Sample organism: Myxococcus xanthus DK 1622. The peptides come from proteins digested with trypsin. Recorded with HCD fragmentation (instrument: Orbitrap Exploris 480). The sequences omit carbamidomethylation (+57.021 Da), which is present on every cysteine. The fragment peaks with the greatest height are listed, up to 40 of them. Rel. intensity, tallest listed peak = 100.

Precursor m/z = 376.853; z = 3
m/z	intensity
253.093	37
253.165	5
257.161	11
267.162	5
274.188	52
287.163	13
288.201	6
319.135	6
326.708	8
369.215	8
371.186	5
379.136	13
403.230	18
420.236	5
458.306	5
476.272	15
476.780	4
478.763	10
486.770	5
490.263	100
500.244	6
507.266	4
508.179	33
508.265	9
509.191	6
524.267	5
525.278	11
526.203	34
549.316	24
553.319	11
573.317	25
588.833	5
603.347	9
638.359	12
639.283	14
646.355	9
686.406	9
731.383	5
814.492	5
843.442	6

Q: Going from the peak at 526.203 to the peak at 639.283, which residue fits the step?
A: The gap comes to 113.080. The residue that fits is leucine or isoleucine (L/I), residue mass 113.084.

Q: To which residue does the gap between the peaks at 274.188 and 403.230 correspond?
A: For a gap of 129.042, the match is glutamate (E), with residue mass 129.043.

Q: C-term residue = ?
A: Arginine, written R.

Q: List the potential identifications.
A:
1. HDWSLSEVR, probability 99%

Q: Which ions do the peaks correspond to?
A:
| m/z | ion |
|---|---|
| 253.093 | b2 |
| 257.161 | y2-NH3 |
| 274.188 | y2 |
| 403.230 | y3 |
| 490.263 | y4 |
| 526.203 | b4 |
| 603.347 | y5 |
| 639.283 | b5 |

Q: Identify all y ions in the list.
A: y2, y3, y4 and y5.

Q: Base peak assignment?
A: The ion y4 accounts for m/z 490.263: the last 4 residues (SEVR), charge 1+.